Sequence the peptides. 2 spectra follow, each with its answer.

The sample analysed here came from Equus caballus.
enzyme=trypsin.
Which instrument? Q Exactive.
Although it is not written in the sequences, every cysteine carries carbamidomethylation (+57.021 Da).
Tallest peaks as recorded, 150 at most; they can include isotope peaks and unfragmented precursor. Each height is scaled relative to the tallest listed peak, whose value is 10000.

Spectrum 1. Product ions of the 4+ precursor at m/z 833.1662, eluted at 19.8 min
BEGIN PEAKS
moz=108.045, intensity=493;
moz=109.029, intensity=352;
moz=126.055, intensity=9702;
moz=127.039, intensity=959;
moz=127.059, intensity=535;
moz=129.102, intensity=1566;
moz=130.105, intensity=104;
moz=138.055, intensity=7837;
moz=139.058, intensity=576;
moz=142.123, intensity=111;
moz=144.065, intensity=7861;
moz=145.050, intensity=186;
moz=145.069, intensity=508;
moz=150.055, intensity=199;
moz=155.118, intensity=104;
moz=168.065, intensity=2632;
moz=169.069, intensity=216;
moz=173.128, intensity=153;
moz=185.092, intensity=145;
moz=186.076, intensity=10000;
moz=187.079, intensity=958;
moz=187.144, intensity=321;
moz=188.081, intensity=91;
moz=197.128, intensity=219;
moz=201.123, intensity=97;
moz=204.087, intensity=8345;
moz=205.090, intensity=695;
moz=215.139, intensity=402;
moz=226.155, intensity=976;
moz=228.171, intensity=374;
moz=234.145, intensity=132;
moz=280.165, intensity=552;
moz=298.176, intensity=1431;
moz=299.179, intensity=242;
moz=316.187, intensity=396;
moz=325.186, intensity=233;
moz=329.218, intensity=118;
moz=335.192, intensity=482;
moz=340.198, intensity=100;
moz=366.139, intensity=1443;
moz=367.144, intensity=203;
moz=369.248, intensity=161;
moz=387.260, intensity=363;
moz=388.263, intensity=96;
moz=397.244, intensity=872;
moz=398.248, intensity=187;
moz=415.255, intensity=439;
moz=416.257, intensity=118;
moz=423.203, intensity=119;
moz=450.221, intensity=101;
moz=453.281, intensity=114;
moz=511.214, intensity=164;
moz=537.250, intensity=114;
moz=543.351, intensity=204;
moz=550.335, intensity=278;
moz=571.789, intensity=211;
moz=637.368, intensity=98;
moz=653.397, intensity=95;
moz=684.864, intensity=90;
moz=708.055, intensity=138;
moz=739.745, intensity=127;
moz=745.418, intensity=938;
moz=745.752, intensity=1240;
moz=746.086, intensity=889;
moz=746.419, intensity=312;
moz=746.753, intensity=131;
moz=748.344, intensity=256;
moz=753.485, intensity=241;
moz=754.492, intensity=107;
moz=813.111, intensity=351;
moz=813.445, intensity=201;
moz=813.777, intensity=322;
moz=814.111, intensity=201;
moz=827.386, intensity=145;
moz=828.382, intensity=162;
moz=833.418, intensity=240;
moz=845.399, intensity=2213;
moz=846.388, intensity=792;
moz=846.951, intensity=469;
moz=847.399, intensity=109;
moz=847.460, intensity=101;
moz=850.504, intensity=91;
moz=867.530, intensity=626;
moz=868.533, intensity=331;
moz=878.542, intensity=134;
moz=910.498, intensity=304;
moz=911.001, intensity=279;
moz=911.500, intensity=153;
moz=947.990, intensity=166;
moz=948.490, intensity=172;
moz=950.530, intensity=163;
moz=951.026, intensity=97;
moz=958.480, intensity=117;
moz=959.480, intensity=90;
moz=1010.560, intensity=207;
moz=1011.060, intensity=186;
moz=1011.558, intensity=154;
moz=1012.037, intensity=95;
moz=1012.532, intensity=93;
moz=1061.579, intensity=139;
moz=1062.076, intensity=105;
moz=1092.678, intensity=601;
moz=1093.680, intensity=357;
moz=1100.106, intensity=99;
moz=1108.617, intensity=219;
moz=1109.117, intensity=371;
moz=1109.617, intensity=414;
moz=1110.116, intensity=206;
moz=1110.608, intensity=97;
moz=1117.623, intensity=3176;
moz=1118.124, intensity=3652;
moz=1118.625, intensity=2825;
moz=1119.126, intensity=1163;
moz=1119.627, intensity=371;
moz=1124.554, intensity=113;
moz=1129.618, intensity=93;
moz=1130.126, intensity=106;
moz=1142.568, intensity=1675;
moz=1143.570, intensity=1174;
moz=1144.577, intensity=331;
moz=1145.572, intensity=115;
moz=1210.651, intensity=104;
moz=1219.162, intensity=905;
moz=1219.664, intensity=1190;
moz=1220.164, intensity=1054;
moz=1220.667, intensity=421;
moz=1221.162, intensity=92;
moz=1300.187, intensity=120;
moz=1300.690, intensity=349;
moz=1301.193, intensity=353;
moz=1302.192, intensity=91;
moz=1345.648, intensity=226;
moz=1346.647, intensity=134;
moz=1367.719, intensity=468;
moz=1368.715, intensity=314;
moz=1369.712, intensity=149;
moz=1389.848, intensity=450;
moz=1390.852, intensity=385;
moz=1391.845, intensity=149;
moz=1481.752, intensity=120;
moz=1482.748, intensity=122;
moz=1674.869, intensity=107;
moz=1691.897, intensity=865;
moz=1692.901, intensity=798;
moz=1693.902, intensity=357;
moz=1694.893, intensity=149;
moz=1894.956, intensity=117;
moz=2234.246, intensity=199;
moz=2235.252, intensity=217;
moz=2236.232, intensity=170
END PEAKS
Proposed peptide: ITTVKPINPKPSLPPNSDTSK plus O-linked sugar of composition HexNAc3Hex3 (+1095.397 Da), site not determined (prob. 0.90)
Precursor neutral mass: 3328.636 Da
Explained peaks: 129.10 = y1-H2O | 130.11 = y1-H2O iso1 | 138.06 = ox HexNAc fragment | 139.06 = ox HexNAc fragment iso1 | 144.07 = ox HexNAc fragment | 145.07 = ox HexNAc fragment iso1 | 168.07 = ox HexNAc-2H2O | 169.07 = ox HexNAc-2H2O iso1 | 173.13 = int TV-CO | 185.09 = int PS | 186.08 = ox HexNAc-H2O | 187.08 = ox HexNAc-H2O iso1 | 187.14 = a2 | 188.08 = ox HexNAc-H2O iso2 | 197.13 = b2-H2O | 201.12 = int TV | 204.09 = ox HexNAc | 205.09 = ox HexNAc iso1 | 215.14 = b2 | 226.16 = int KP | 228.17 = int VK | 234.15 = y2 | 298.18 = b3-H2O | 299.18 = b3-H2O iso1 | 316.19 = b3 | 325.19 = int PIN | 329.22 = int TVK | 335.19 = y3 | 340.20 = int NPK | 366.14 = ox HexHexNAc | 367.14 = ox HexHexNAc iso1 | 387.26 = a4 | 388.26 = a4 iso1 | 397.24 = b11+++ | 415.26 = b4 | 416.26 = b4 iso1 | 423.20 = y8++ | 450.22 = y4 | 453.28 = int KPIN | 511.21 = int PPNSD | 537.25 = y5 | 543.35 = b5 | 550.34 = int PINPK | 571.79 = y11++ | 745.42 = Y0+++ | 745.75 = Y0+++ iso1 | 746.09 = Y0+++ iso2 | 746.42 = Y0+++ iso3 | 748.34 = y7 | 753.49 = b7 | 754.49 = b7 iso1 | 813.11 = Y1+++ | 813.45 = Y1+++ iso1 | 813.78 = Y1+++ iso2 | 814.11 = Y1+++ iso3 | 827.39 = y8-H2O | 845.40 = y8 | 867.53 = b8 | 868.53 = b8 iso1 | 910.50 = y17++ | 911.00 = y17++ iso1 | 911.50 = y17++ iso2 | 950.53 = b18++ | 951.03 = b18++ iso1 | 958.48 = y9 | 959.48 = y9 iso1 | 1010.56 = y19++ | 1011.06 = y19++ iso1 | 1011.56 = y19++ iso2 | 1092.68 = b10 | 1093.68 = b10 iso1 | 1117.62 = Y0++ | 1118.12 = Y0++ iso1 | 1118.63 = Y0++ iso2 | 1119.13 = Y0++ iso3 | 1124.55 = y11-H2O | 1142.57 = y11 | 1143.57 = y11 iso1 | 1144.58 = y11 iso2 | 1145.57 = y11 iso3 | 1219.16 = Y1++ | 1219.66 = Y1++ iso1 | 1220.16 = Y1++ iso2 | 1220.67 = Y1++ iso3 | 1367.72 = y13 | 1368.72 = y13 iso1 | 1369.71 = y13 iso2 | 1389.85 = b13 | 1390.85 = b13 iso1 | 1391.85 = b13 iso2 | 1481.75 = y14 | 1482.75 = y14 iso1 | 1674.87 = y16-NH3 | 1691.90 = y16 | 1692.90 = y16 iso1 | 1693.90 = y16 iso2 | 1694.89 = y16 iso3 | 2234.25 = Y0 | 2235.25 = Y0 iso1

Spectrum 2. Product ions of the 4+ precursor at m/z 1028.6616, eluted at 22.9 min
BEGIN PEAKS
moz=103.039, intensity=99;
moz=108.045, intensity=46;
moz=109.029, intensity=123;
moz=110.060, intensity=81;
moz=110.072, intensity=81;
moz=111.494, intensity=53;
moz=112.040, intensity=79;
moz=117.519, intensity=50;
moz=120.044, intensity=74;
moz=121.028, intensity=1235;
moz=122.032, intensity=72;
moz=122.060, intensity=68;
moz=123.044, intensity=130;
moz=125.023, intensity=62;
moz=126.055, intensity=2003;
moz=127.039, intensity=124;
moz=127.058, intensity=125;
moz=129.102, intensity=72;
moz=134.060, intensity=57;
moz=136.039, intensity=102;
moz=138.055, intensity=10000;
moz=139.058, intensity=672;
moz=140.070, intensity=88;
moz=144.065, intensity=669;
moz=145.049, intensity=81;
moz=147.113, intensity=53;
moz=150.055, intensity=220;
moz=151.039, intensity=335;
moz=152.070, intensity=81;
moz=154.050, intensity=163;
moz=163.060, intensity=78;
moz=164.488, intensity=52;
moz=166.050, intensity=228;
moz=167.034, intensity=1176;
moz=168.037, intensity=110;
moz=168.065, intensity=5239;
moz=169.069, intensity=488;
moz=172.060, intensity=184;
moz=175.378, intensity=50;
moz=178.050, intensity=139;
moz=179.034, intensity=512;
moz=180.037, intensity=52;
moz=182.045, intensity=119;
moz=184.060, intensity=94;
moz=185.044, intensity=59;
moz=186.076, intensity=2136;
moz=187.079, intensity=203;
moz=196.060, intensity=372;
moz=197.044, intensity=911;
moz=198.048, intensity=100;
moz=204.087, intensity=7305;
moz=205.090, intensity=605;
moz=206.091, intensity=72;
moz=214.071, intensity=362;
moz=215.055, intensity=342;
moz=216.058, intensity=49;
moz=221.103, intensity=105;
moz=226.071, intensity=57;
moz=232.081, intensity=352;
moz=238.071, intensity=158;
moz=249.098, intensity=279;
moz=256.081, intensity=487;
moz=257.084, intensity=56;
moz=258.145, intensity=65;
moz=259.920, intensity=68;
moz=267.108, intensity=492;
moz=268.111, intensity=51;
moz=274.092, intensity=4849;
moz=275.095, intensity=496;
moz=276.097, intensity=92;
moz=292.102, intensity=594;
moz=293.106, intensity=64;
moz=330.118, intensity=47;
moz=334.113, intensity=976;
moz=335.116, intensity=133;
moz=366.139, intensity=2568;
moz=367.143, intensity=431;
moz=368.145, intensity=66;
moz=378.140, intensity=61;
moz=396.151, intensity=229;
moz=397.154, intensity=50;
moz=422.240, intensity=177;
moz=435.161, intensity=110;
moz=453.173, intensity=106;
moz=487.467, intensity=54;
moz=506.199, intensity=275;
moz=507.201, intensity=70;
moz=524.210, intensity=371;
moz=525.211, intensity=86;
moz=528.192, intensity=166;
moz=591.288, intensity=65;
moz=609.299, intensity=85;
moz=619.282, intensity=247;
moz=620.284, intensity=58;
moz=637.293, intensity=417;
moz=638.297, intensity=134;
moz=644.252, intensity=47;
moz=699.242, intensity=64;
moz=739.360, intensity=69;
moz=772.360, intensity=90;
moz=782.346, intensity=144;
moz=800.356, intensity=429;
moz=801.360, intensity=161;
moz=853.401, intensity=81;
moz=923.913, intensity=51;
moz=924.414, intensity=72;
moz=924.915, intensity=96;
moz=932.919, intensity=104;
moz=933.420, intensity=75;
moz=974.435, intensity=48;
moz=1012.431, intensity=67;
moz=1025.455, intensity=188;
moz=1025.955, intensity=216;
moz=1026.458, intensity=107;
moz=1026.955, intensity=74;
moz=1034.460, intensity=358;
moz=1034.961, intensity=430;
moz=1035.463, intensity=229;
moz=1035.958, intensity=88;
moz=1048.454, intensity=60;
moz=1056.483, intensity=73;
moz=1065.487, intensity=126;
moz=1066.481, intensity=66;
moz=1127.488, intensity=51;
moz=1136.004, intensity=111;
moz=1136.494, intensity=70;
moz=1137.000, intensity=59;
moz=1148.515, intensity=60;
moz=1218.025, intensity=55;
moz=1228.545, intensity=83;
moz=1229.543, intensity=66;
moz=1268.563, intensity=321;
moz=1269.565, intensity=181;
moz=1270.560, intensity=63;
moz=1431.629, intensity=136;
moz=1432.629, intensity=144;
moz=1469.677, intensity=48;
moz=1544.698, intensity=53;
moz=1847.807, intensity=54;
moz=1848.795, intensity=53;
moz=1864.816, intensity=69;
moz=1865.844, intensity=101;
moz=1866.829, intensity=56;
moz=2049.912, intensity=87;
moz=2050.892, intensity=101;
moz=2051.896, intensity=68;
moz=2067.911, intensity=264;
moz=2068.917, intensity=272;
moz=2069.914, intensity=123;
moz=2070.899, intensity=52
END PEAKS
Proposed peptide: EHEGAIYPDN(HexNAc5Hex4NeuAc2)TTDFQK with an M+1 precursor (prob. 0.90)
Intensity explained: 72% | Cleavages seen: 7 of 15 | Protein match: Ceruloplasmin (CP, F6PQ46) | Precursor neutral mass: 4110.617 Da (M+1 peak) | Order not fixed by the main ion series: E1-H2, P8-D13, F14-K16
Explained peaks: 129.10 = y1-H2O | 138.06 = ox HexNAc fragment | 139.06 = ox HexNAc fragment iso1 | 144.07 = ox HexNAc fragment | 168.07 = ox HexNAc-2H2O | 169.07 = ox HexNAc-2H2O iso1 | 186.08 = ox HexNAc-H2O | 187.08 = ox HexNAc-H2O iso1 | 204.09 = ox HexNAc | 205.09 = ox HexNAc iso1 | 206.09 = ox HexNAc iso2 | 249.10 = b2-H2O | 267.11 = b2 | 268.11 = b2 iso1 | 274.09 = ox NeuAc-H2O | 275.10 = ox NeuAc-H2O iso1 | 276.10 = ox NeuAc-H2O iso2 | 292.10 = ox NeuAc | 293.11 = ox NeuAc iso1 | 366.14 = ox HexHexNAc | 367.14 = ox HexHexNAc iso1 | 368.15 = ox HexHexNAc iso2 | 396.15 = b3 | 397.15 = b3 iso1 | 422.24 = y3 | 435.16 = b4-H2O | 453.17 = b4 | 506.20 = b5-H2O | 507.20 = b5-H2O iso1 | 524.21 = b5 | 525.21 = b5 iso1 | 528.19 = ox Hex2HexNAc | 609.30 = a6 | 619.28 = b6-H2O | 620.28 = b6-H2O iso1 | 637.29 = b6 | 638.30 = b6 iso1 | 644.25 = int PDNTTD | 772.36 = a7 | 782.35 = b7-H2O | 800.36 = b7 | 801.36 = b7 iso1 | 932.92 = Y0++ | 933.42 = Y0++ iso1 | 1034.46 = Y1++ | 1034.96 = Y1++ iso1 | 1035.46 = Y1++ iso2 | 1035.96 = Y1++ iso3 | 1065.49 = y9 | 1066.48 = y9 iso1 | 1136.00 = Y2++ | 2067.91 = Y1 | 2068.92 = Y1 iso1 | 2069.91 = Y1 iso2